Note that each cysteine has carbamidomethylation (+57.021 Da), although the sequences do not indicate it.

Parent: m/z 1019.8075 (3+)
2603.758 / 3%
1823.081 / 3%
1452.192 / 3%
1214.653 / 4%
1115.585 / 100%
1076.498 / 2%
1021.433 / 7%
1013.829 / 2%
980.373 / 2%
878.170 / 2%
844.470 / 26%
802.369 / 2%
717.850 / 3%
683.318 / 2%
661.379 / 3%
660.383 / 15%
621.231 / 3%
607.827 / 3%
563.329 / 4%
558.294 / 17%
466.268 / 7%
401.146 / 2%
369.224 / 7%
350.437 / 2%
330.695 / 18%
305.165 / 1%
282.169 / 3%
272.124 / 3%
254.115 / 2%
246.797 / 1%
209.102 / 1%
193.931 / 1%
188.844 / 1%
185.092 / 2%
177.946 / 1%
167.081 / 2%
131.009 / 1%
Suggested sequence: EMASLSVETQSTSSEEM(ox)VPSSPSPPPPPR, probable
Calculated monoisotopic mass: 3056.3954 Da
Share of listed intensity explained: 80%
Backbone bonds with an ion: 7 of 28
Protein's organism: Homo sapiens
Measured neutral mass: 3056.401 Da
Residues whose order the peaks leave open: E1-Q10, S11-M17, P19-S21, P22-S23, P27-R29
What each peak is:
y11 1115.585
y8 844.470
y6++ 330.695
y11++ 558.294
y6 660.383
y3 369.224
y5 563.329
y12 1214.653
y12++ 607.827
int PSS 272.124
y5++ 282.169
b4-H2O 401.146
int PS-H2O 167.081
int PS 185.092
b10 1076.498
int PSS-H2O 254.115

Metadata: The biological material was derived from Homo sapiens. The peptides come from proteins digested with trypsin. Peptide fragmentation: HCD.